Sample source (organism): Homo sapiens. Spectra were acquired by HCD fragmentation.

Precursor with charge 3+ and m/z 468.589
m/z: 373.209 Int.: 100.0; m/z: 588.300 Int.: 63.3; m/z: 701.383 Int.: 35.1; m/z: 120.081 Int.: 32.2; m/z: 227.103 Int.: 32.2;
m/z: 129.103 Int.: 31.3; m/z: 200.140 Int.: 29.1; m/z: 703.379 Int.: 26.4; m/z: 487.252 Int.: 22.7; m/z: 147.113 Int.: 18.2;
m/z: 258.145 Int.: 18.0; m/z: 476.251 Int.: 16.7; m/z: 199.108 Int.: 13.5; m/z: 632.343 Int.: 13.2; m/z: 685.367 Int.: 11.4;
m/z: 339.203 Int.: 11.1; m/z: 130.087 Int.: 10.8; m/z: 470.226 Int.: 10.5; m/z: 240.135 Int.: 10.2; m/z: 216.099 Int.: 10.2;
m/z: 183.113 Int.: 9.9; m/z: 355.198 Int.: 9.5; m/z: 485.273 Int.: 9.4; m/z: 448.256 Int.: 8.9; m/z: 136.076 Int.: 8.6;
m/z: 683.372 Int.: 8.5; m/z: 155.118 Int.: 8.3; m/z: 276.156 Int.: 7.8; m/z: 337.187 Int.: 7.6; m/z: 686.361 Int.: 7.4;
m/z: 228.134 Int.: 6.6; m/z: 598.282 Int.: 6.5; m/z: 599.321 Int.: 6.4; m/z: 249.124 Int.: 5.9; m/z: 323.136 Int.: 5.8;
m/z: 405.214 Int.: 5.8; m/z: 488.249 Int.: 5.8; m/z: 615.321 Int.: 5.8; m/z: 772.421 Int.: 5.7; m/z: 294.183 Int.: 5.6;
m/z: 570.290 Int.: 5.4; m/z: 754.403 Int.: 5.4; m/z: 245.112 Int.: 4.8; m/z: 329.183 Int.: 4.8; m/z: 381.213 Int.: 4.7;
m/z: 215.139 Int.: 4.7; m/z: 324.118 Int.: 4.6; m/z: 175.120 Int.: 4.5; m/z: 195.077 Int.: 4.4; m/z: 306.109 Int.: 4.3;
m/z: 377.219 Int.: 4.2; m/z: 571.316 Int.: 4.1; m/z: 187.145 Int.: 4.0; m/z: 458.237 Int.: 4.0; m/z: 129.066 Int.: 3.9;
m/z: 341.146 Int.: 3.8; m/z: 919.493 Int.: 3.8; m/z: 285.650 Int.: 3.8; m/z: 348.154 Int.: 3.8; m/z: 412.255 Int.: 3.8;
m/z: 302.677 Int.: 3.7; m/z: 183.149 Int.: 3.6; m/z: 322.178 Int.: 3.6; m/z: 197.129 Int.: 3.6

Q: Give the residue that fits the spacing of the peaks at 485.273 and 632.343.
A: Measured gap 147.070 versus residue mass 147.068: a match to phenylalanine (F).

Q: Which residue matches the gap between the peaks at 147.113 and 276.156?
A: The residue mass of glutamate (E) is 129.043, which matches the gap of 129.043.

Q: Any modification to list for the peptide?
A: Nope.

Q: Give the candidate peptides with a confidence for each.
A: NLKEFALTNPEK, near certain

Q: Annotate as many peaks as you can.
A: y3 at 373.21, y5 at 588.30, y6 at 701.38, imm F at 120.08, int(PE) at 227.10, y1-H2O at 129.10, a2 at 200.14, b6 at 703.38, y4 at 487.25, y1 at 147.11, y2-H2O at 258.15, int(KEFA) at 476.25, int(PE-CO) at 199.11, b5 at 632.34, b6-H2O at 685.37, b3-NH3 at 339.20, y1-NH3 at 130.09, y4-NH3 at 470.23, int(TN) at 216.10, y3-H2O at 355.20, b4 at 485.27, y6-H2O at 683.37, y2 at 276.16, b2 at 228.13, int(NPE-H2O) at 323.14, int(KEF) at 405.21, b5-NH3 at 615.32, y7 at 772.42, y5-H2O at 570.29, int(LTN) at 329.18, int(LT) at 215.14, int(LT-CO) at 187.15, int(NPE) at 341.15, y8 at 919.49, y5-H2O(2+) at 285.65, int(EFA) at 348.15, int(LT-H2O) at 197.13

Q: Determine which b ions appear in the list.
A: b2, b4, b5 and b6.

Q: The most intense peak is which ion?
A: The peak at m/z 373.209 is the ion y3, which here means the last 3 residues (PEK), charge 1+.

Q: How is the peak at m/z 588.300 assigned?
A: The ion y5 gives the peak at m/z 588.300; it corresponds to the last 5 residues (TNPEK), charge 1+.

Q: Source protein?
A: Nucleotide exchange factor SIL1 (SIL1, Q9H173), residues 34 to 45.